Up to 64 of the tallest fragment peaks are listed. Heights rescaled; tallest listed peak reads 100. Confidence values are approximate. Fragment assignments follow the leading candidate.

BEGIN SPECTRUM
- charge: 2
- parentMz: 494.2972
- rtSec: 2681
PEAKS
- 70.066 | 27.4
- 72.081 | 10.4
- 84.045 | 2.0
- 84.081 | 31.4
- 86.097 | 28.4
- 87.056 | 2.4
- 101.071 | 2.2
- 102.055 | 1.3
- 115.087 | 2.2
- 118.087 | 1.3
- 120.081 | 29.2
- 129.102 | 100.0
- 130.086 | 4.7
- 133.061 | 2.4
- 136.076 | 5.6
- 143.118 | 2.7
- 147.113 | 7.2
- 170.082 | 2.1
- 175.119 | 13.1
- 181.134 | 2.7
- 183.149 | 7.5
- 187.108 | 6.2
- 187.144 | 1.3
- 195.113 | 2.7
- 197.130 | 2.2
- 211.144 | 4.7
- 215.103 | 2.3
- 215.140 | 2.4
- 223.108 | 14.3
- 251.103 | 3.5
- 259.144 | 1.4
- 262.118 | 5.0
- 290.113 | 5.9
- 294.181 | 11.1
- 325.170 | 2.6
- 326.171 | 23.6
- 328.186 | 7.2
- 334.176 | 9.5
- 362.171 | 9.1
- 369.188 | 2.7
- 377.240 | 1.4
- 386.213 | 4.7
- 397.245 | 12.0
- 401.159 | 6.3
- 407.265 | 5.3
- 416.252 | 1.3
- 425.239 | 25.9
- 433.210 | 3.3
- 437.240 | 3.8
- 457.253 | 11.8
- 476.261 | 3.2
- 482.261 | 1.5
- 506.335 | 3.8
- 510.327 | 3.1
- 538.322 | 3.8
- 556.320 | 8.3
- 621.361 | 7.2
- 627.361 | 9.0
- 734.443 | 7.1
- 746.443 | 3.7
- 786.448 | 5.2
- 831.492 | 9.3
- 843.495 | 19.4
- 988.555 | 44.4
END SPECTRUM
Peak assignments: [(70.066, "imm P"), (72.081, "imm V"), (84.081, "imm K-NH3"), (86.097, "imm L/I"), (120.081, "imm F"), (129.102, "a1"), (130.086, "y1-NH3"), (147.113, "y1"), (183.149, "int. PL-CO"), (187.108, "int. DV-CO"), (211.144, "int. PL"), (215.103, "int. DV"), (294.181, "y2"), (326.171, "int. PLD"), (328.186, "int. LDV"), (407.265, "y3"), (416.252, "y7++"), (425.239, "int. PLDV"), (482.261, "b4"), (506.335, "y4"), (538.322, "int. PLDVI"), (621.361, "y5"), (734.443, "y6"), (831.492, "y7")]
Rank 1: [+57.0215]-VPLDVIFK
Chance of being right: 0.75
Precursor neutral mass: 986.580 Da

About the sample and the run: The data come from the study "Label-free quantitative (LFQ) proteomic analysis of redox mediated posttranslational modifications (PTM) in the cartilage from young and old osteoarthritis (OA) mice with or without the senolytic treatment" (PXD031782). The sample comes from Mus musculus. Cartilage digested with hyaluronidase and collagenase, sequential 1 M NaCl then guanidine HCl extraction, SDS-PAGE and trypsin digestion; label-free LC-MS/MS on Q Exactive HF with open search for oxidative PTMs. Conditions of this sample: strain: C57BL/6; material: knee joint cartilage; health: osteoarthritis (anterior cruciate ligament transection). Digested with trypsin. The experiment used Q Exactive HF as its mass spectrometer.